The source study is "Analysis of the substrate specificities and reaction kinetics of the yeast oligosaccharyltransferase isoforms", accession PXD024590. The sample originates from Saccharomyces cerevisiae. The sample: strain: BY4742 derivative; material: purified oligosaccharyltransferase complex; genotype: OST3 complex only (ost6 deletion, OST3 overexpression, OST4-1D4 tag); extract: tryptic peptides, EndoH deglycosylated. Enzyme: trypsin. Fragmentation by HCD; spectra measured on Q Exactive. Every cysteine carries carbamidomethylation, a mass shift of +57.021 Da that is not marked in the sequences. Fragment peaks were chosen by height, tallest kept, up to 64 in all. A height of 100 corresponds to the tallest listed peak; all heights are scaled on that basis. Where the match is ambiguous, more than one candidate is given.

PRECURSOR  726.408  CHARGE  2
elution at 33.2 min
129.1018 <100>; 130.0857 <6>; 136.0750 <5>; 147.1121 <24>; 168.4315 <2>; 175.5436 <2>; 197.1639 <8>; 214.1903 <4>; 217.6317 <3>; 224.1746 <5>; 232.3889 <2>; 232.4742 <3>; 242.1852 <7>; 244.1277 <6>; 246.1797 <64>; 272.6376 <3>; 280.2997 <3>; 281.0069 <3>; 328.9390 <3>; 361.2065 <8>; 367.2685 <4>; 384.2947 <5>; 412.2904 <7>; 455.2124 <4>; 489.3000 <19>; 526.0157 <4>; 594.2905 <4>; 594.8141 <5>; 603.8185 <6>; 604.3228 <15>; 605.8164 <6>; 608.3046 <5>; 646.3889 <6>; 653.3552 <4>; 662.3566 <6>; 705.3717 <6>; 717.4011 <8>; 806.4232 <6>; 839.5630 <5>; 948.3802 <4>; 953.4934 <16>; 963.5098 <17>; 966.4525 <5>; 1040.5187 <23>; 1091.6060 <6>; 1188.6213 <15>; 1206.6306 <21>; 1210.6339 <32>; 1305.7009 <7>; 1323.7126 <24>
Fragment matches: y1 at 147.1121 | y2 at 246.1797 | y3 at 361.2065 | y4 at 489.3000 | y5 at 604.3228 | y6 at 705.3717 | y7 at 806.4232 | y8 at 953.4934 | y9 at 1040.5187 | y11 at 1210.6339 | y11 2+ at 605.8164 | y12 at 1323.7126 | y12 2+ at 662.3566 | b2 at 242.1852 | b4 at 412.2904 | b6 at 646.3889 | b9 at 963.5098 | b10 at 1091.6060 | b11 at 1206.6306 | b11 2+ at 603.8185 | b12 at 1305.7009 | b12 2+ at 653.3552 | y1-H2O at 129.1018 | y1-NH3 at 130.0857 | b2-H2O at 224.1746 | b11-H2O at 1188.6213 | b11-H2O 2+ at 594.8141 | a2 at 214.1903 | a4 at 384.2947 | precursor-H2O 2+ at 717.4011 | internal DK at 244.1277
Sequences that fit:
- KIGLSFTTDKDVK - 0.99
Chemical formula: C65H110N16O21 | Cleavages seen: 11 of 12 | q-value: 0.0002 | Residues whose order the peaks leave open: G3-L4